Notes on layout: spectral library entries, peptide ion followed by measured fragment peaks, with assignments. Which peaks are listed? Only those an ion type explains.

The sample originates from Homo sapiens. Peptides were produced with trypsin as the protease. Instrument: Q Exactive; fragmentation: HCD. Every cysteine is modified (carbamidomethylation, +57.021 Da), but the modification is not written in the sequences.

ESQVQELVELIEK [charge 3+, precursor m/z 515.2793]
101.071 373 imm(Q)
102.055 348 a_1
129.102 999 y_1-H2O
147.112 223 y_1
258.145 303 y_2-H2O
276.155 290 y_2
327.129 343 b_3-H2O
342.202 275 internal-ELV
345.140 85 b_3
356.217 108 internal-ELI
389.239 313 y_3
426.197 127 b_4-H2O
444.208 111 b_4
485.261 65 internal-ELIE
502.322 259 y_4
613.355 101 y_5-H2O
631.362 570 y_5
683.296 214 b_6-H2O
701.310 105 b_6
730.432 674 y_6
843.521 92 y_7
972.551 79 y_8
Certainty: 0.98

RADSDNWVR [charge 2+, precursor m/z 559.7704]
112.087 96 imm(R-NH3)
157.108 168 y_1-H2O
158.092 100 y_1-NH3
159.091 257 imm(W)
175.119 794 y_1
228.145 61 b_2
257.160 111 y_2-NH3
274.187 38 y_2
343.172 469 b_3
460.266 39 y_3
528.203 139 b_5-NH3
545.230 663 b_5
550.762 110 precursor-H2O 2+
551.256 999 precursor-NH3 2+
557.281 41 y_4-NH3
574.308 878 y_4
642.243 75 b_6-NH3
659.273 380 b_6
776.366 476 y_6
817.355 208 a_7
828.323 91 b_7-NH3
845.350 427 b_7
891.390 189 y_7
916.424 287 a_8
927.392 39 b_8-NH3
944.419 294 b_8
962.429 391 y_8
Certainty: 0.99

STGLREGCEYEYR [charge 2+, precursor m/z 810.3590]
112.087 49 imm(R-NH3)
136.076 168 imm(Y)
158.092 80 y_1-NH3
161.091 39 a_2
175.119 294 y_1
189.086 55 b_2
228.097 85 b_3-H2O
246.108 75 b_3
321.156 176 y_2-NH3
338.182 999 y_2
467.223 47 y_3
515.293 76 b_5
616.338 43 a_6
622.752 49 y_9-NH3 2+
630.288 239 y_4
644.335 64 b_6
701.359 42 b_7
716.320 78 y_11 2+
801.353 361 precursor-H2O 2+
801.847 406 precursor-NH3 2+
861.388 41 b_8
919.359 42 y_6
962.432 74 a_9
976.379 302 y_7
990.428 305 b_9
1087.407 43 y_8-H2O
1105.425 274 y_8
1125.496 34 a_10
1153.493 141 b_10
1244.497 192 y_9-NH3
1254.538 237 a_11
1265.509 33 b_11-NH3
1282.535 975 b_11
1414.600 107 y_11-NH3
1417.606 90 a_12
1445.595 150 b_12
Certainty: 0.99

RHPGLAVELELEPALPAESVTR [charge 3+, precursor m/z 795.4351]
102.055 77 imm(E)
110.071 28 imm(H)
141.102 39 internal-PA-CO
169.097 158 internal-PA
175.119 42 y_1
215.139 38 internal-EL-CO
243.134 81 internal-EL
282.181 74 internal-PAL
294.167 79 b_2
316.685 41 b_6 2+
366.219 37 b_7 2+
380.202 64 y_7 2+
430.739 225 b_8 2+
462.265 38 y_4
487.282 167 b_9 2+
520.790 118 y_10 2+
551.802 480 b_10 2+
561.327 31 b_5
608.344 135 b_11 2+
632.360 74 b_6
662.344 33 y_6
672.865 174 b_12 2+
721.392 34 b_13 2+
731.430 99 b_7
756.912 35 b_14 2+
759.397 666 y_7
860.470 175 b_8
872.482 102 y_8
943.520 77 y_9
973.555 79 b_9
1040.572 999 y_10
1102.598 263 b_10
1151.599 34 y_11-H2O
1169.613 145 y_11
1215.680 86 b_11
1282.693 71 y_12
1316.734 44 a_12
1344.724 276 b_12
Certainty: 0.99

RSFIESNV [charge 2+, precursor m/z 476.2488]
102.055 249 imm(E)
118.086 246 y_1
120.081 55 imm(F)
215.103 117 y_2-NH3
232.129 97 y_2
244.141 40 b_2
302.134 40 y_3-NH3
363.214 98 a_3
391.208 529 b_3
504.292 924 b_4
605.340 267 a_5
616.309 47 b_5-NH3
633.334 999 b_5
692.372 180 a_6
702.355 330 b_6-H2O
720.366 349 b_6
806.413 279 a_7
816.396 59 b_7-H2O
817.382 307 b_7-NH3
834.408 604 b_7
Certainty: 0.99

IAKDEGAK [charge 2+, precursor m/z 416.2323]
102.055 57 imm(E)
129.102 750 y_1-H2O
130.086 207 y_1-NH3
147.112 240 y_1
157.133 296 a_2
185.128 171 b_2
200.139 87 y_2-H2O
218.150 58 y_2
244.129 55 internal-KD
275.171 114 y_3
302.097 52 internal-DEG
315.165 55 y_6-H2O 2+
315.658 96 y_6-NH3 2+
324.171 132 y_6 2+
359.689 308 y_7 2+
373.134 27 internal-DEGA
386.202 64 y_4-H2O
404.213 200 y_4
428.249 69 b_4
501.228 113 y_5-H2O
519.240 434 y_5
629.329 62 y_6-H2O
647.334 612 y_6
700.360 49 y_7-H2O
718.370 999 y_7
Certainty: 0.99